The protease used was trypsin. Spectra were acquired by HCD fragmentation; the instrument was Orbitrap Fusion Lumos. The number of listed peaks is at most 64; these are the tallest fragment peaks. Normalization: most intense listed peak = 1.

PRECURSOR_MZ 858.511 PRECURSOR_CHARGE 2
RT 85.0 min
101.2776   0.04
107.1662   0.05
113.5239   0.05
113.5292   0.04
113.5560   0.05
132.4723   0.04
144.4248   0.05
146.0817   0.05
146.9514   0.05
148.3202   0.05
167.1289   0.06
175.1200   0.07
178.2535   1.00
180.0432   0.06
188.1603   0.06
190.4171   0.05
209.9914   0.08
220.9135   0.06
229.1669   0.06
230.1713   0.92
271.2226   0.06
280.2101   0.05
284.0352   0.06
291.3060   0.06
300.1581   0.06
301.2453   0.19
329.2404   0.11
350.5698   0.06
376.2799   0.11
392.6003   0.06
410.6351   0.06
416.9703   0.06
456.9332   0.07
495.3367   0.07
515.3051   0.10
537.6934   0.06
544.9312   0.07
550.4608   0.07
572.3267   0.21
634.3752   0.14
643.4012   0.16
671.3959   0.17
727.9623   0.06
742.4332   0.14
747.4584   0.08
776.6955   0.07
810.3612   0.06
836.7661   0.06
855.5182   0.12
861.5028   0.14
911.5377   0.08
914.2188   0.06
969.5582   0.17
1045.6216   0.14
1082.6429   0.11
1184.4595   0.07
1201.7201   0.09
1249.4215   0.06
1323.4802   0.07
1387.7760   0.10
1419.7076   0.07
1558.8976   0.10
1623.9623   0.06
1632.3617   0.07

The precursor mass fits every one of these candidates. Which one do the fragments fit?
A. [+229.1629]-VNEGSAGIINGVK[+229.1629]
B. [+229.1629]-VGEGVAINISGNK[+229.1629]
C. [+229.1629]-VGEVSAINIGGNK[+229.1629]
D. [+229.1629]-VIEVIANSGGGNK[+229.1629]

[+229.1629]-VGEGVAINISGNK[+229.1629], labeled B.

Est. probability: 99%
Matched peaks: 230.1713 whole tag, 572.3267 b4, 301.2453 a1, 671.3959 b5, 969.5582 b8, 643.4012 a5, 742.4332 b6, 861.5028 y6, 1045.6216 y8, 634.3752 y4, 855.5182 b7, 329.2404 b1, 376.2799 y1, 1082.6429 b9, 515.3051 b3, 1387.7760 y12, 1201.7201 y10, 747.4584 y5